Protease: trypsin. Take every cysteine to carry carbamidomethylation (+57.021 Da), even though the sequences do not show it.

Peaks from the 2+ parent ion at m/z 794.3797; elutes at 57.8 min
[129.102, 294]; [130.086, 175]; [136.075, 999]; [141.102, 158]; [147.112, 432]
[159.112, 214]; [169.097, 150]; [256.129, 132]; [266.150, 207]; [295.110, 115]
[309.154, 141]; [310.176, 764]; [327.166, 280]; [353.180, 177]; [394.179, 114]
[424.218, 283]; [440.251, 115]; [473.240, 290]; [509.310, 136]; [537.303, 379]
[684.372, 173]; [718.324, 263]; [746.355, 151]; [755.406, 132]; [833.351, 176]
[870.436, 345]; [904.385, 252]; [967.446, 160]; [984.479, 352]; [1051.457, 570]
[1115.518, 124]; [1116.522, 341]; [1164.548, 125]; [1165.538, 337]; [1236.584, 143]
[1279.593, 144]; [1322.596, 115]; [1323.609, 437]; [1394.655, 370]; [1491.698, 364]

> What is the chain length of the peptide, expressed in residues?
Residue count: 14.

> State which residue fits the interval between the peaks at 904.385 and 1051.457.
The residue mass of phenylalanine (F) is 147.068, which matches the gap of 147.072.

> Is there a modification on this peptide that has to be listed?
No, nothing to report.

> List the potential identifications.
PPASAIFADNMYYK
Estimated confidence: 0.98

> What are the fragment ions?
136.075 immonium Y
310.176 y(2)
1051.457 y(8)
147.112 y(1)
537.303 b(6)
984.479 b(10)
870.436 b(9)
129.102 y(1)-H2O
473.240 y(3)
424.218 b(5)
327.166 PASA internal
718.324 y(5)
904.385 y(7)
266.150 b(3)
353.180 b(4)
833.351 y(6)
130.086 y(1)-NH3
684.372 b(7)
967.446 b(10)-NH3
141.102 PA-CO internal
169.097 PA internal
509.310 a(6)
755.406 b(8)
256.129 PAS internal
1164.548 y(9)
1115.518 b(11)
295.110 MY internal
1322.596 y(11)
440.251 PASAI internal